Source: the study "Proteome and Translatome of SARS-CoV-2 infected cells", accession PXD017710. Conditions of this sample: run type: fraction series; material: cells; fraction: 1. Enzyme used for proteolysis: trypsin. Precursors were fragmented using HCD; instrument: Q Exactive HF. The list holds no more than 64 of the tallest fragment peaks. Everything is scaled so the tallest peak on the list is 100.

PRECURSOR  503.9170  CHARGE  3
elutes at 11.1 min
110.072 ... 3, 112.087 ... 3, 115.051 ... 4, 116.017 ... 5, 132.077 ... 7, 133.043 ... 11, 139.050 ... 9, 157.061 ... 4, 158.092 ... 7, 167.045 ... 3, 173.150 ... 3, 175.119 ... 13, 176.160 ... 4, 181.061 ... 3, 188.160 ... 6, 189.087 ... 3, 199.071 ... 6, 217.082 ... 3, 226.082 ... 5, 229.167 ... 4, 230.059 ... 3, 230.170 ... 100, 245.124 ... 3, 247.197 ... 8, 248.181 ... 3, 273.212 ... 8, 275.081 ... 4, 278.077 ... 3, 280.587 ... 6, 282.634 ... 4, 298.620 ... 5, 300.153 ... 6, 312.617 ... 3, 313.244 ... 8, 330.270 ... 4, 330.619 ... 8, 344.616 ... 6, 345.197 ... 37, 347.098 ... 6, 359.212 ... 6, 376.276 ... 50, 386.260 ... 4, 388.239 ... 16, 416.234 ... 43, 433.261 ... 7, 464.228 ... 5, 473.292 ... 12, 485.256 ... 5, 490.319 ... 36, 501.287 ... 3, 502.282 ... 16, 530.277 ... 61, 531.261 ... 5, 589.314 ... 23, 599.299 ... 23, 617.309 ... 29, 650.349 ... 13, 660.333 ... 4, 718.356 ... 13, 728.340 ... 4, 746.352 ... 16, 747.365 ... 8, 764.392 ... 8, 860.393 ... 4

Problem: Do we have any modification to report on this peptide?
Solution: Yes, this peptide has a TMT 6/10/11-plex tag on the N-terminus, carbamidomethylation on C7 and a TMT 6/10/11-plex tag on K9.

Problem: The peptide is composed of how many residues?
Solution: 9 residues long.

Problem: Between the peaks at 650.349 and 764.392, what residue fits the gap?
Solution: The step is 114.043; asparagine (N) has residue mass 114.043 and matches it.

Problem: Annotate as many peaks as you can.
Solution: tag ion at 230.170; b3 at 530.277; y1 at 376.276; b2 at 416.234; b1 at 345.197; y2 at 490.319; b4 at 617.309; a4 at 589.314; b4-18 at 599.299; b5 at 746.352; a3 at 502.282; a2 at 388.239; y3 at 650.349; a5 at 718.356; y2-17 at 473.292; imm C(cam) at 133.043; y4-17 at 747.365; y4 at 764.392; SE-18 internal at 199.071; b6 at 860.393; NC(cam) internal at 275.081; b5-18 at 728.340; SE internal at 217.082; SE-28 internal at 189.087

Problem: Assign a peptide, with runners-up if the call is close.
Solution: (tmt)-DANSENC(cam)NK(tmt) (confidence 99%)

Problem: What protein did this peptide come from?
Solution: Desmoplakin (DSP, P15924), residues 1046 to 1054.

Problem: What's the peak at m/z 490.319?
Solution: For m/z 490.319, the assignment is y2: the last 2 residues (NK), charge 1+.